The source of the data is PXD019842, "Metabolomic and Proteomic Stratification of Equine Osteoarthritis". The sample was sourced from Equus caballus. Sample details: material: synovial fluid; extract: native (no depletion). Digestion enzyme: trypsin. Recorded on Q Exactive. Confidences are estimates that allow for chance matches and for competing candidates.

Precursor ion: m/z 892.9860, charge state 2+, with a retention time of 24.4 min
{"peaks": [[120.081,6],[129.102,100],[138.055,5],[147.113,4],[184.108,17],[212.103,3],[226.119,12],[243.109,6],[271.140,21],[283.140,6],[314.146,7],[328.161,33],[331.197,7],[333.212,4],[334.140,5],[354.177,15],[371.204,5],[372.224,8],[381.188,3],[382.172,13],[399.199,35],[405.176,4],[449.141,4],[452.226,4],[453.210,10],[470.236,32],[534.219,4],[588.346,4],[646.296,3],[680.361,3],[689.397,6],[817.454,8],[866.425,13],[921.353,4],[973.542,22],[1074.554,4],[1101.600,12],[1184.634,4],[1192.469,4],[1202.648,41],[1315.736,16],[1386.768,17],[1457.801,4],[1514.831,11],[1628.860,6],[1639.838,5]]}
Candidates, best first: {"[+57.0215]-VNGAAITQGVQTTRPSK": "75%"}
Observed mass: 1783.957 Da
Peak assignments: {"129.102": "a1", "147.113": "y1", "243.109": "internal NGA", "271.140": "b2", "314.146": "internal NGAA", "328.161": "b3", "331.197": "y3", "371.204": "a4", "381.188": "b4-H2O", "382.172": "b4-NH3", "399.199": "b4", "452.226": "b5-H2O", "453.210": "b5-NH3", "470.236": "b5", "588.346": "y5", "689.397": "y6", "817.454": "y7", "973.542": "y9", "1101.600": "y10", "1184.634": "y11-H2O", "1202.648": "y11", "1315.736": "y12", "1386.768": "y13", "1457.801": "y14", "1514.831": "y15", "1628.860": "y16"}